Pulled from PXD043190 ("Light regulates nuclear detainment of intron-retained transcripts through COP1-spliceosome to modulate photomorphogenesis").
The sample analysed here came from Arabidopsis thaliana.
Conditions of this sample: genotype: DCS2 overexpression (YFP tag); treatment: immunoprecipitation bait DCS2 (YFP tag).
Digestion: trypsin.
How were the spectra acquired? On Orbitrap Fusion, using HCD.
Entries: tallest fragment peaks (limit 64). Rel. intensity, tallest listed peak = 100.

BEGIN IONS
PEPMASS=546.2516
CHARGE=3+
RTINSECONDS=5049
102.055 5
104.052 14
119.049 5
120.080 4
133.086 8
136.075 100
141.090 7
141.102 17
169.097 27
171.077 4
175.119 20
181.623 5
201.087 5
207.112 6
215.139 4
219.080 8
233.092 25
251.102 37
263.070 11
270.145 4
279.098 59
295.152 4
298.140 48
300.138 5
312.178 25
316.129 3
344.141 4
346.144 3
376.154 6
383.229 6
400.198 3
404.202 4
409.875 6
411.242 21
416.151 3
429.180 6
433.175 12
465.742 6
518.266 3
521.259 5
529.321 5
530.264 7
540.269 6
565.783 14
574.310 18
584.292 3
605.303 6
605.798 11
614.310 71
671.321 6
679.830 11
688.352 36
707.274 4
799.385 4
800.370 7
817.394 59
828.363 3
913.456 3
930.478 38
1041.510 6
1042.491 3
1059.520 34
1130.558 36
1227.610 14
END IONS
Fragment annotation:
imm E 102.055
imm M 104.052
imm Y 136.075
internal-PA-CO 141.102
internal-PA 169.097
y1 175.119
internal-AE 201.087
a2 251.102
b2 279.098
y2-NH3 295.152
internal-PAE 298.140
internal-MPA 300.138
y2 312.178
y6-H2O²⁺ 400.198
y10³⁺ 409.875
y3 411.242
internal-MPAE 429.180
y7²⁺ 465.742
y8-H2O²⁺ 521.259
y8²⁺ 530.264
internal-PAEIE 540.269
y9²⁺ 565.783
y4 574.310
y10-H2O²⁺ 605.303
y10-NH3²⁺ 605.798
y10²⁺ 614.310
y5-NH3 671.321
y11²⁺ 679.830
y5 688.352
b6 707.274
y6-H2O 799.385
y6-NH3 800.370
y6 817.394
y7-NH3 913.456
y7 930.478
y8-H2O 1041.510
y8-NH3 1042.491
y8 1059.520
y9 1130.558
y10 1227.610
Rank 1: YDMPAEIENYVHR
Probability correct: 0.99
Competing matches: none in contention
Chemical formula: C72H105N19O23S
Theoretical neutral mass: 1635.7351 Da
Mass error: -1.3 ppm
Share of listed intensity explained: 85%
Bond coverage: 11 of 12
Observed mass: 1635.733 Da